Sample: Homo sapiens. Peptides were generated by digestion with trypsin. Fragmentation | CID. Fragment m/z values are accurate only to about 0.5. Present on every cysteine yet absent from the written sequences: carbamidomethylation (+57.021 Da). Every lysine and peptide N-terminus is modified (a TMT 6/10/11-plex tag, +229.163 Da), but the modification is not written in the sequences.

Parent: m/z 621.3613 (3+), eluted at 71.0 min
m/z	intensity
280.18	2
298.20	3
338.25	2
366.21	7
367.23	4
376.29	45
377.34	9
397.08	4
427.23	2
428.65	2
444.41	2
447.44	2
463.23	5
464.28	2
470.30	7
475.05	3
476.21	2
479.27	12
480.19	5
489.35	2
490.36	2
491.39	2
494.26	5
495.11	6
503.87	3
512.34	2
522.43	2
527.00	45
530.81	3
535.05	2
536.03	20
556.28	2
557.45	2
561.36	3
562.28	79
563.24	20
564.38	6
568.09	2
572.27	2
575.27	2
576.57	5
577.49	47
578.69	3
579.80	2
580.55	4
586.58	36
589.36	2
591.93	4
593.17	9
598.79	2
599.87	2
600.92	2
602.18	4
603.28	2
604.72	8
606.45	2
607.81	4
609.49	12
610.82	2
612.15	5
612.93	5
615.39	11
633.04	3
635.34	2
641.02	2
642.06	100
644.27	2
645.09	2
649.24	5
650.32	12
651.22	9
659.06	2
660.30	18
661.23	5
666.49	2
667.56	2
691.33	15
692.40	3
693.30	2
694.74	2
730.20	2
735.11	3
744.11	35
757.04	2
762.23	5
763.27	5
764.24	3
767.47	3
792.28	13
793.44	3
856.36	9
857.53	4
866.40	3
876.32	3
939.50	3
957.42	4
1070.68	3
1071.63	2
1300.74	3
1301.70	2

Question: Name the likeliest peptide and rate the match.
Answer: DTTLPVTLTEWK
Confidence: very high

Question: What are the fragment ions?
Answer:
- 376.29: y1
- 377.34: y1 13C
- 428.65: b6^2+
- 479.27: b7^2+
- 503.87: y6^2+
- 527.00: b8-H2O^2+
- 536.03: b8^2+
- 562.28: y2
- 563.24: y2 13C
- 577.49: b9-H2O^2+
- 586.58: b9^2+
- 593.17: y8-H2O^2+ or y8-NH3^2+
- 615.39: precursor-H2O^3+
- 642.06: b10-H2O^2+
- 660.30: b4
- 661.23: b4 13C
- 691.33: y3
- 692.40: y3 13C
- 744.11: b11^2+
- 792.28: y4
- 793.44: y4 13C
- 856.36: b6
- 857.53: b6 13C
- 939.50: b7-H2O
- 957.42: b7
- 1070.68: b8
- 1071.63: b8 13C
- 1300.74: b10
- 1301.70: b10 13C

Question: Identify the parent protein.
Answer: DENN domain-containing protein 2C (DENND2C, Q68D51), residues 381 to 392.

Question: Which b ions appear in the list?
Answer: b4, b6, b7, b8, b9, b10 and b11.

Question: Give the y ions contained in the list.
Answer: y1, y2, y3, y4 and y6.

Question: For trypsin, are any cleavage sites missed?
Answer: None present.